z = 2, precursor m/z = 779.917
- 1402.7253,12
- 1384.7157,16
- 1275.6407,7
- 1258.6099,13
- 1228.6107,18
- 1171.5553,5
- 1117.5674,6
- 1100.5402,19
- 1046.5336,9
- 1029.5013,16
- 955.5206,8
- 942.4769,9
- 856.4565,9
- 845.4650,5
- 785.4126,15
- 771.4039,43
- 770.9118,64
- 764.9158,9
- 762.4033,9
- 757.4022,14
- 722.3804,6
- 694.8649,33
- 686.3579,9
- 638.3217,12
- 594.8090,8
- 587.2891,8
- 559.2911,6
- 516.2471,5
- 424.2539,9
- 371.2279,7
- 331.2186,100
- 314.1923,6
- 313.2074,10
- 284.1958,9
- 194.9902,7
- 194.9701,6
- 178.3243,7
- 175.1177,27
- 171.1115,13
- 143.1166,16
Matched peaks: 175.1177 [y1+ +R], 331.2186 [y2+ +R], 845.4650 [y8+], 1046.5336 [y10+ +SN], 1117.5674 [y11+ +A], 559.2911 [y11++], 594.8090 [y12++ +A], 1275.6407 [y13+ +S], 638.3217 [y13++], 694.8649 [y14++ +L], 171.1115 [b2+ +AV], 284.1958 [b3+ +L], 371.2279 [b4+ +S], 785.4126 [b9+], 856.4565 [b10+ +A], 955.5206 [b11+ +V], 1228.6107 [b14+ +ASD], 1384.7157 [b15+ +R], 313.2074 [y2-H2O+], 314.1923 [y2-NH3+], 516.2471 [y4-NH3+], 587.2891 [y5-NH3+], 686.3579 [y6-NH3+], 757.4022 [y7-NH3+], 942.4769 [y9-NH3+], 1029.5013 [y10-NH3+], 1100.5402 [y11-NH3+], 1258.6099 [y13-NH3+], 424.2539 [b5-H2O+], 143.1166 [a2+], 770.9118 [precursor-H2O++], 771.4039 [precursor-NH3++]
Candidates, best first:
1. AVLSAASNAAVASDRR (confident, 99%)
Modifications: none
Elemental formula: C63H111N23O23
Backbone bonds with an ion: 11 of 15
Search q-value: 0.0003
From protein: 2-isopropylmalate synthase (FGENESH: predicted gene_7.356, A0A0K3CHY4)
Location: 586-601
Species: Rhodotorula toruloides
Residues the ladder does not order: A1-V2, S7-N8, A12-D14

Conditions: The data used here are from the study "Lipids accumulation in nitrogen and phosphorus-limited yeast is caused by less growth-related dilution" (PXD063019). Species in the dataset: Yarrowia lipolytica and Rhodotorula toruloides. Sample details: strain: IFO0880; material: cells; method: label-free data-dependent acquisition, Orbitrap Fusion Lumos. Digestion: trypsin. The peptide ions were fragmented by HCD.